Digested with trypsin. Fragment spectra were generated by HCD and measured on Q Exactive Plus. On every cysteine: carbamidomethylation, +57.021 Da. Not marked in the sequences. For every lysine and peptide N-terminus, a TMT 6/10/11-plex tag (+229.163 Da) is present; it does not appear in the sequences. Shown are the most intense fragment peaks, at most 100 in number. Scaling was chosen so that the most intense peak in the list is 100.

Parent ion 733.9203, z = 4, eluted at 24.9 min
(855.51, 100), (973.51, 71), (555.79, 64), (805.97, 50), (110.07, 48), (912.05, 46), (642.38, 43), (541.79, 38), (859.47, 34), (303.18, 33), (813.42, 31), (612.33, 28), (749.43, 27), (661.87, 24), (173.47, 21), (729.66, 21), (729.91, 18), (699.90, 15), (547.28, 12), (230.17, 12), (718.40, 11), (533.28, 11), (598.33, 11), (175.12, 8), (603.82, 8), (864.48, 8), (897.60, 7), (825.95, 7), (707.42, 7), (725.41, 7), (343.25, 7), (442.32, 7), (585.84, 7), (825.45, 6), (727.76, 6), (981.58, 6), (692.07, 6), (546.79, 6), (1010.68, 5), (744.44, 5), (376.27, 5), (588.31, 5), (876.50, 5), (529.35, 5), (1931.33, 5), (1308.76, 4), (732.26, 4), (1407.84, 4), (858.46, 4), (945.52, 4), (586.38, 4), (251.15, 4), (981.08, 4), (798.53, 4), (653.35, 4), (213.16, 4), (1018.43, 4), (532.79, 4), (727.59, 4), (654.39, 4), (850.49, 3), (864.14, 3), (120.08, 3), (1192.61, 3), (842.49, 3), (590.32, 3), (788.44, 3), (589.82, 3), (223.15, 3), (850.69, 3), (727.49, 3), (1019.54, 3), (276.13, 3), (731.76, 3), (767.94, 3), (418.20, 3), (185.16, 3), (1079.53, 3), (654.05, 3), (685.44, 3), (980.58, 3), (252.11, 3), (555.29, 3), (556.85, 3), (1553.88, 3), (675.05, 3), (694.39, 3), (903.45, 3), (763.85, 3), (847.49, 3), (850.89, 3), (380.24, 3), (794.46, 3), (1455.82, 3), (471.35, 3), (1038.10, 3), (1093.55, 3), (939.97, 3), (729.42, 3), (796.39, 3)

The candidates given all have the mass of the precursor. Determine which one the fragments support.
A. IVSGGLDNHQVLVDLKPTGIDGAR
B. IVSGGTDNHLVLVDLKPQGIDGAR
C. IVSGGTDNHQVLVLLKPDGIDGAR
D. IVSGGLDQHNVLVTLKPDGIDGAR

Pick B, IVSGGTDNHLVLVDLKPQGIDGAR.

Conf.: 99%
Peaks accounted for:
110.07 → Imm-H
175.12 → y1
185.16 → internal-LV-CO
213.16 → internal-LV
223.15 → internal-HL-CO
230.17 → whole tag
251.15 → internal-HL
252.11 → internal-NH
303.18 → y3
343.25 → b1
418.20 → y4
442.32 → b2
471.35 → internal-LK
529.35 → b3
546.79 → b9-H2O++
547.28 → b9-NH3++
555.79 → b9++
585.84 → y9++
586.38 → b4
588.31 → y6
603.82 → b10-NH3++
612.33 → b10++
642.38 → y10++
653.35 → b11-NH3++
654.05 → y16+++
654.39 → y16+++ iso1
661.87 → b11++
685.44 → internal-VDLK
692.07 → y17+++
699.90 → y11++
707.42 → b16+++
718.40 → b12++
729.42 → precursor-H2O++++
729.66 → precursor-NH3++++
729.91 → precursor-NH3++++ iso1
744.44 → b6
749.43 → y12++
767.94 → b13++
796.39 → y8-NH3
805.97 → y13++
813.42 → y8
825.45 → b14++
825.95 → b14++ iso1
855.51 → y14++
859.47 → b7
864.14 → y23+++
864.48 → y23+++ iso1
912.05 → y15++
945.52 → a8
973.51 → b8
980.58 → y16++
981.08 → y16++ iso1
981.58 → y16++ iso2
1093.55 → b9-NH3